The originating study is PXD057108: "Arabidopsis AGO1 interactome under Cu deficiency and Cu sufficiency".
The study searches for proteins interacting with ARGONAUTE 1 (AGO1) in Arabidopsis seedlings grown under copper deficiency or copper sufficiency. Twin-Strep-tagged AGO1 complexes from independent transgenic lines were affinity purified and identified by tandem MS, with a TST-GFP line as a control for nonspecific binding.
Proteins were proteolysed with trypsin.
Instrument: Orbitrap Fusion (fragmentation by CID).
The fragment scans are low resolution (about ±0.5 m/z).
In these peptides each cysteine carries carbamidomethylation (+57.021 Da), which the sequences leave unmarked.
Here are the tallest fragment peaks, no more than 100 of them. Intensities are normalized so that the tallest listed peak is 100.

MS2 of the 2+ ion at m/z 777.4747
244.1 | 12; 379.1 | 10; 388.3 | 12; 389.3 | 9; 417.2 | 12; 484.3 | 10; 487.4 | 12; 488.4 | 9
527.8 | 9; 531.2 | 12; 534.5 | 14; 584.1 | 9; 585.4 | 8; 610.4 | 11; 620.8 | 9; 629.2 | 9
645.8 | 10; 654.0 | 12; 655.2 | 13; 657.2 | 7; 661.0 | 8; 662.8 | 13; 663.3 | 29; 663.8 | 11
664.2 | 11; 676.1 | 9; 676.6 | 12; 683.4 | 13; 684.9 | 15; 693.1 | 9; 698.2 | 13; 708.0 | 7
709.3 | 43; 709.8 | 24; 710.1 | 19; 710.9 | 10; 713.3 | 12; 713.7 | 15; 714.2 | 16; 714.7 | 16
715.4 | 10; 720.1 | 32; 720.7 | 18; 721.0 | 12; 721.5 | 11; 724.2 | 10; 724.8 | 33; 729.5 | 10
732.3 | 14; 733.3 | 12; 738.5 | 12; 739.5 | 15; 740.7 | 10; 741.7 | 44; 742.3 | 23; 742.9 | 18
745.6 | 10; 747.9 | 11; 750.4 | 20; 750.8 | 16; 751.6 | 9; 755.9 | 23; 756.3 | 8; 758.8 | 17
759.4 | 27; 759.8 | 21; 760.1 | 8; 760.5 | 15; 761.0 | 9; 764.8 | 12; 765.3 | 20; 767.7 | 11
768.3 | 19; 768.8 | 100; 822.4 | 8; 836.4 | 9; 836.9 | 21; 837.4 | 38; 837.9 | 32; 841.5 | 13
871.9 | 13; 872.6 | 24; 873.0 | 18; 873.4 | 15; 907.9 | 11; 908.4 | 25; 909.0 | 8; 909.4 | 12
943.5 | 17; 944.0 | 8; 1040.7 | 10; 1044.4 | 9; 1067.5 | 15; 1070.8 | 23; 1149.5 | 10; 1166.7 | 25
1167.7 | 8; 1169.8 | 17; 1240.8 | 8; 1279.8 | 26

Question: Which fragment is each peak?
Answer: 388.3 y3 | 484.3 b5 | 487.4 y4 | 585.4 y10(2+) | 713.3 b7 | 713.7 y6 | 741.7 y13(2+) | 768.8 p-H2O(2+) | 841.5 b8 or y7 | 1067.5 b10 | 1070.8 y9 | 1166.7 b11 | 1167.7 b11 M+1 | 1169.8 y10 | 1240.8 y11 | 1279.8 b12

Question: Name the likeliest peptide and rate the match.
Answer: ANQAVNDKLLVLKK
Reliability: secure

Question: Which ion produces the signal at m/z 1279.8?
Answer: The peak at m/z 1279.8 is assigned to b12, which represents the first 12 residues (ANQAVNDKLLVL), charge 1+.

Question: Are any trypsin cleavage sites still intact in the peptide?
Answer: Missed cleavages: 2; C-terminal to K8 and K13.